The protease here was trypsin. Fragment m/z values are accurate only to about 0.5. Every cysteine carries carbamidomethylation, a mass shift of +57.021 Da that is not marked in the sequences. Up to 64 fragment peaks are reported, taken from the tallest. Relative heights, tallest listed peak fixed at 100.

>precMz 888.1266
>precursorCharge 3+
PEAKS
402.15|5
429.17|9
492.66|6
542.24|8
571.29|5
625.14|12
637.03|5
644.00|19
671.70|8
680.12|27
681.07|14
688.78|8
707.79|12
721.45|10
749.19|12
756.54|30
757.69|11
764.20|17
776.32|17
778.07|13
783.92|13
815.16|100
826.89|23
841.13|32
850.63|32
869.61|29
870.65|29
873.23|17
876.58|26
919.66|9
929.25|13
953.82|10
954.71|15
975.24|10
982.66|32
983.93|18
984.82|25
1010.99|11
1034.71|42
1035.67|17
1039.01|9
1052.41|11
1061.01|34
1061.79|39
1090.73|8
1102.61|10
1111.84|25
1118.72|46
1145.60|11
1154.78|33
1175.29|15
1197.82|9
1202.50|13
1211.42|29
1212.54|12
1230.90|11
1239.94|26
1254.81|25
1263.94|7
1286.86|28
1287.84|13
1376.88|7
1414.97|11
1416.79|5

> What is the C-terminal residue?
Lysine, symbol K.

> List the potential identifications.
* IAELDK(+8.01)QIDHDQHELLNASELSK(+8.01)	0.99

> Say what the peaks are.
571.29: y5, 625.14: y11 2+, 644.00: b11 2+, 680.12: y12-H2O 2+, 688.78: y12 2+, 707.79: b12 2+ or y18 3+, 756.54: y7, 757.69: y7 13C, 815.16: y14 2+, 841.13: b14 2+, 850.63: y22 3+, 869.61: y8, 919.66: b8, 929.25: y16 2+, 982.66: y9, 1010.99: b17 2+, 1034.71: b9, 1035.67: b9 13C, 1061.01: y18 2+, 1111.84: y10, 1118.72: y19 2+, 1154.78: b20 2+, 1175.29: y20 2+, 1211.42: b21 2+, 1239.94: y21 2+, 1254.81: b22 2+, 1286.86: b11, 1287.84: b11 13C, 1376.88: y12, 1414.97: b12

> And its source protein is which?
Aminoacyltransferase FemB (femB, P0A0A8), residues 281 to 303 (not unique: other genes encoding it, 1).

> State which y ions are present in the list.
y5, y7, y8, y9, y10, y11, y12, y14, y16, y18, y19, y20, y21 and y22.

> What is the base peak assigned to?
Ion: y14 2+. m/z: 815.16. Corresponds to the last 14 residues (HDQHELLNASELSK), charge 2+.